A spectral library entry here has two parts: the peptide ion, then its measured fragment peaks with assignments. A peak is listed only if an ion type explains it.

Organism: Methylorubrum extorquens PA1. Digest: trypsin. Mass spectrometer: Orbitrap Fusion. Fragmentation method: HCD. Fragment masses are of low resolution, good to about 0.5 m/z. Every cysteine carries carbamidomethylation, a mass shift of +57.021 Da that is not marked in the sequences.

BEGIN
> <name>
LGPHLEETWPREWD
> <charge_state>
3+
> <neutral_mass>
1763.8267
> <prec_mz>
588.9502
702.35 100 "y5"
159.06 70 "imm W"
703.32 51 "y5 13C"
877.50 29 "b8"
581.03 27 "b10 2+"
143.15 15 "a2"
518.19 14 "b5"
878.59 13 "b8 13C"
171.08 11 "b2"
134.13 10 "y1"
776.45 9 "b7"
551.45 8 "y13 3+ or y8-NH3 2+"
268.17 5 "b3"
629.40 5 "b6-H2O"
END
Confidence in the match: confident, 99%

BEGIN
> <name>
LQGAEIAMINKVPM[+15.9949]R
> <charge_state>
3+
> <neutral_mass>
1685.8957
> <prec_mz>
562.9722
723.43 100 "y13 2+"
419.19 51 "y3"
538.42 40 "y9 2+"
873.53 38 "y7"
242.03 35 "b2"
760.53 27 "y6"
175.17 25 "y1"
646.30 25 "y5"
END
Confidence in the match: confident, 98%

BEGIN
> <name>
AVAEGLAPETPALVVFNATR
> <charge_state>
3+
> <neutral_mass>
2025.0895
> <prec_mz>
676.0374
608.44 100 "y5"
143.17 89 "a2"
707.38 85 "y6"
609.37 49 "y5 13C"
171.10 47 "b2"
461.23 46 "y4"
806.47 45 "y7"
1087.66 34 "y10"
120.24 30 "imm F"
1088.83 28 "y10 13C"
828.61 23 "y16 2+"
175.15 23 "y1"
544.48 22 "y10 2+"
690.36 19 "y6-NH3"
371.12 19 "b4"
554.45 17 "b12 2+"
END
Confidence in the match: confident, 99%

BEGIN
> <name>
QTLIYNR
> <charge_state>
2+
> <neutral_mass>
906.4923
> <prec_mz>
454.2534
452.17 100 "y3"
445.19 57 "precursor-H2O 2+"
565.33 54 "y4"
678.46 49 "y5"
212.03 22 "b2-H2O"
175.09 20 "y1"
289.15 19 "y2"
679.53 15 "y5 13C"
435.14 10 "y3-NH3"
566.32 9 "y4 13C"
325.10 8 "b3-H2O"
136.08 7 "imm Y"
230.13 7 "b2"
202.13 6 "a2"
272.11 6 "y2-NH3"
438.23 6 "b4-H2O"
779.42 5 "y6"
158.13 4 "y1-NH3"
157.12 4 "y1-H2O"
780.23 3 "y6 13C"
601.27 2 "b5-H2O"
343.10 2 "b3"
END
Confidence in the match: confident, 99%

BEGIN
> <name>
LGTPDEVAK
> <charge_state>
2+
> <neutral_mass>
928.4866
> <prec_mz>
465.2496
658.37 100 "y6"
399.77 93 "y8-H2O 2+"
371.22 80 "y7-H2O 2+"
329.63 73 "y6 2+"
456.25 42 "precursor-H2O 2+"
171.16 39 "b2"
659.37 20 "y6 13C"
816.45 20 "y8"
561.19 19 "y5"
446.22 18 "y4"
147.07 17 "y1"
218.14 17 "y2"
380.17 16 "y7 2+"
798.38 14 "y8-H2O"
317.26 10 "y3"
272.22 9 "b3"
143.15 8 "a2"
817.41 8 "y8 13C"
595.31 8 "b6-H2O"
562.07 6 "y5 13C"
153.10 6 "b2-H2O"
447.31 5 "y4 13C"
244.13 5 "a3"
712.35 4 "b7"
428.22 4 "y4-H2O"
END
Confidence in the match: confident, 99%